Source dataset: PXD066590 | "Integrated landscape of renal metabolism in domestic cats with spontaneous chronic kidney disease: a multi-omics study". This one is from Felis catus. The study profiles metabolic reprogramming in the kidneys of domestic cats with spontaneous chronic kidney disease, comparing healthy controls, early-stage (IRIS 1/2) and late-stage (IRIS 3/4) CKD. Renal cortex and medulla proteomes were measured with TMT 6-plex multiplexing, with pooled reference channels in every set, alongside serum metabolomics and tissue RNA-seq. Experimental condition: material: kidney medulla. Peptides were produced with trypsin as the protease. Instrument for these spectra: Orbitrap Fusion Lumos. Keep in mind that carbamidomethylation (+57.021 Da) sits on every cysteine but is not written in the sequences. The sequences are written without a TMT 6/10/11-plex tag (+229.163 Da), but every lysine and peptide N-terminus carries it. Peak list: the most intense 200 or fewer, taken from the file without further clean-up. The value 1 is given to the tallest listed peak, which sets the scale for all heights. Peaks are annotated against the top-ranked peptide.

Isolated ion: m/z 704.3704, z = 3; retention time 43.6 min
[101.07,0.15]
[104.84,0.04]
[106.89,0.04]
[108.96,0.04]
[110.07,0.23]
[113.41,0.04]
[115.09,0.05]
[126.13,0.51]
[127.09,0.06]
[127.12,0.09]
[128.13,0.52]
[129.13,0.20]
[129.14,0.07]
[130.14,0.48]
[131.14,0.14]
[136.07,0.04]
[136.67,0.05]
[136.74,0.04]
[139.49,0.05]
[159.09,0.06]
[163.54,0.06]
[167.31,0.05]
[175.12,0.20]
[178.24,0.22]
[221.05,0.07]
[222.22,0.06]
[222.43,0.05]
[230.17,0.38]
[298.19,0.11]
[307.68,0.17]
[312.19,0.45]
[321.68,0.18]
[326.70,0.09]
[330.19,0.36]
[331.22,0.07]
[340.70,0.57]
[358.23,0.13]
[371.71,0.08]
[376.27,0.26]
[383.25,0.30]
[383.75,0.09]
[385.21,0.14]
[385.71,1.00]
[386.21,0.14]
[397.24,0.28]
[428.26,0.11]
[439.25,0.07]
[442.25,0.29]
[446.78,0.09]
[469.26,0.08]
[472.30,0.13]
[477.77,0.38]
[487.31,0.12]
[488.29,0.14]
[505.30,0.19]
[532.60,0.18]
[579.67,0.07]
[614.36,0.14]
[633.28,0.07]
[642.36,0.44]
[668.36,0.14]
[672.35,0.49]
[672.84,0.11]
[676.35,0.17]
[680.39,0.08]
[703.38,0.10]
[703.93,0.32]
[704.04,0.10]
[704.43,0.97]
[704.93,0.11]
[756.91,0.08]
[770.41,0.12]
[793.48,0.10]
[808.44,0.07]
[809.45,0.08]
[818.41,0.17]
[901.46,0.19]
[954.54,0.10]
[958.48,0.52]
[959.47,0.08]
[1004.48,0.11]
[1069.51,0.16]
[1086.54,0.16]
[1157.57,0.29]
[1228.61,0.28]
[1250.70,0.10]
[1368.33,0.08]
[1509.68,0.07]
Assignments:
175.12	y1 +R
676.35	y5
901.46	y7 +PQ
958.48	y8 +G
1086.54	y9 +Q
1157.57	y10 +A
1228.61	y11 +A
358.23	b1 +Q
505.30	b2 +F
642.36	b3 +H
321.68	b3++
770.41	b4 +Q
385.71	b4++
442.25	b5++ +L
954.54	b6 +A
477.77	b6++
1069.51	y9-NH3
469.26	b6-NH3++
614.36	a3
101.07	imm. Q
110.07	imm. H
230.17	whole tag
126.13	reporter
127.12	reporter
128.13	reporter
129.13	reporter
129.14	reporter
130.14	reporter
131.14	reporter
386.21	b4++ M+1
959.47	y8 M+1
Assignment: QFHQLAAQGPQECLVR
ID confidence: confident
Chemical formula: C89[13C]4H148N27[15N]O26S
Calculated monoisotopic mass: 2110.0945 Da
Precursor mass error: -2.4 ppm
Share of listed intensity explained: 49%
Cleavages seen: 11 of 15
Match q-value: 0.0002
Protein: C2 domain-containing protein (DYSF, A0ABI7XT33)
Organism: Felis catus
Measured neutral mass: 2110.089 Da
Residues whose order the peaks leave open: P10-Q11, E12-V15